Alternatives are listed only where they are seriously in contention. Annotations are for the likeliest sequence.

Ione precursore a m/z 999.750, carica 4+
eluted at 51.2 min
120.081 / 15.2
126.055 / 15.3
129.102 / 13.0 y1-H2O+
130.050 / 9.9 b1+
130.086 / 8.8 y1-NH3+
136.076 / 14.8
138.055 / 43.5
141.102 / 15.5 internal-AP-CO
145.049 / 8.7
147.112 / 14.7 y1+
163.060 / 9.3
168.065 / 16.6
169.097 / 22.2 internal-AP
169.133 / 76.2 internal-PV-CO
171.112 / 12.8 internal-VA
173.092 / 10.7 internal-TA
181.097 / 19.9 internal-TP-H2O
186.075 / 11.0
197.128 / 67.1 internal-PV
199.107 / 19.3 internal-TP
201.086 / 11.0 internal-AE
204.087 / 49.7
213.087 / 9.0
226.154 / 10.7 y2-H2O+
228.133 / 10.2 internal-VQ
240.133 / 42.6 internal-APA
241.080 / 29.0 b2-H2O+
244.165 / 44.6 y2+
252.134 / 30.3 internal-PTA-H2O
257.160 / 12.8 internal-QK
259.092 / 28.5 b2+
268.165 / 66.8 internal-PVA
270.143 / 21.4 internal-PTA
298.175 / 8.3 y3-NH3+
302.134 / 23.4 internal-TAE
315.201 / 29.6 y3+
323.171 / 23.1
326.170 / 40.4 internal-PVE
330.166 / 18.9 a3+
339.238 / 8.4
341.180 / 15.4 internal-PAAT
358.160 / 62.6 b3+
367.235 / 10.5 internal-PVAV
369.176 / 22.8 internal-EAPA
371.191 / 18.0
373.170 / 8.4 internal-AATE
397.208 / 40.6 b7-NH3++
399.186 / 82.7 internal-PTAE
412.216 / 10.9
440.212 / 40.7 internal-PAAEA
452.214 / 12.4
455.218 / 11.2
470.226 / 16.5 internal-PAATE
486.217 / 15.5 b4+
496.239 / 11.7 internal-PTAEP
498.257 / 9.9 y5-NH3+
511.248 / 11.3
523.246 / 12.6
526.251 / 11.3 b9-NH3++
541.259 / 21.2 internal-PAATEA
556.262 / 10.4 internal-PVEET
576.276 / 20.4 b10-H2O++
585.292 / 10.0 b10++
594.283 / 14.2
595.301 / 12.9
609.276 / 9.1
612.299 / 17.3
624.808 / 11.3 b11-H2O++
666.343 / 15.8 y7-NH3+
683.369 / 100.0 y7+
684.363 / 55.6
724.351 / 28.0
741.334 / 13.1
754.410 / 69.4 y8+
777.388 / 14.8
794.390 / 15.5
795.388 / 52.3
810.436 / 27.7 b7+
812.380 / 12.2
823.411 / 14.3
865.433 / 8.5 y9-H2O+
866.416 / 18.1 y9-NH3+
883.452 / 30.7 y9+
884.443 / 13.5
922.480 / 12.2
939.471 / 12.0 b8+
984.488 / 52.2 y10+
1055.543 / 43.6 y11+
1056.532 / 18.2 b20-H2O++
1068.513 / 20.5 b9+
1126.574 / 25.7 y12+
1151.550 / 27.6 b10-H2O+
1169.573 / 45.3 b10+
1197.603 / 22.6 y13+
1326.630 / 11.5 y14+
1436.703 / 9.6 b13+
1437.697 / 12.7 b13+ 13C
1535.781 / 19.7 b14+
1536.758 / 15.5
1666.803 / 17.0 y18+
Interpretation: (ac)-SEVQKPVEETPVAVPTAEPVEAPAATEAAATEAPAAEAPK
Chance of being right: 99%
Mods: acetylation on the N-terminus | Measured neutral mass: 3994.971 Da | Order taken from the database: K5-V7, P11-A13, P15-A22, P23-T26, P34-E37

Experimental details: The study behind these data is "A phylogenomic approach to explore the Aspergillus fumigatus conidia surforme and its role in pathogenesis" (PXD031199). Recorded for this sample: material: conidial surface peptides (trypsin shaving); medium: potato dextrose agar. The protease used was trypsin. The mass spectrometer used for acquisition was Q Exactive HF.